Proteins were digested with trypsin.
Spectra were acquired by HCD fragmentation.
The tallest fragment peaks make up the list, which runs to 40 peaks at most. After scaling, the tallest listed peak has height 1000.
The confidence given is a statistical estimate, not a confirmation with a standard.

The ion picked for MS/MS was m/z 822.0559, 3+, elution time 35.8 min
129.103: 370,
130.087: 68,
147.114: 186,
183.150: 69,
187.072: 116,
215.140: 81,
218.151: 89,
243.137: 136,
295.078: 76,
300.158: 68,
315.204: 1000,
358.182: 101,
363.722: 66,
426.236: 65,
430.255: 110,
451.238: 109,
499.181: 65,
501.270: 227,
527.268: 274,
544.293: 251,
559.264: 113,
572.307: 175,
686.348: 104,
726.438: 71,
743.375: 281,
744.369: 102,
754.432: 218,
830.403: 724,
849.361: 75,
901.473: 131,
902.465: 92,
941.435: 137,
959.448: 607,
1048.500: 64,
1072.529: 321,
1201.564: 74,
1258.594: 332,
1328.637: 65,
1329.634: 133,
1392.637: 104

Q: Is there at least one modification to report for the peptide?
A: Yes, namely oxidation on M8 and oxidation on M9.

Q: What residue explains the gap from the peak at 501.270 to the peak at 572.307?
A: The difference is 71.037, which corresponds to alanine (A), residue mass 71.037.

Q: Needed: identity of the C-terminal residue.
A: K = lysine.

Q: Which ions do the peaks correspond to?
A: y1 = 147.11, y2 = 218.15, y3 = 315.20, y5 = 501.27, y6 = 572.31, y7 = 686.35, y8 = 743.38, y9 = 830.40, y10 = 959.45, y11 = 1072.53, y12 = 1201.56, y13 = 1258.59, y14 = 1329.63, b4 = 430.26, b5 = 544.29, b7 = 754.43, b8 = 901.47, b8²⁺ = 451.24, b9 = 1048.50, b13 = 1392.64, y1-H2O = 129.10, y1-NH3 = 130.09, y4-H2O = 426.24, y10-H2O = 941.44, b5-NH3 = 527.27, b10-H2O²⁺ = 559.26, b13-CH4SO = 1328.64, a7 = 726.44, int. GE = 187.07, int. EL-CO = 215.14, int. EL = 243.14, int. M(ox)M(ox) = 295.08, int. GEL = 300.16, int. PIM(ox) = 358.18

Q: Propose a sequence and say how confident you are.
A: KMGINPIM(ox)M(ox)SAGELESGNAGEPAK
Confidence: secure, 99%

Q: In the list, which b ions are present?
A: b4, b5, b7, b8, b9 and b13.

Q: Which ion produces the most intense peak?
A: At m/z 315.204: y3, corresponding to the last 3 residues (PAK), charge 1+.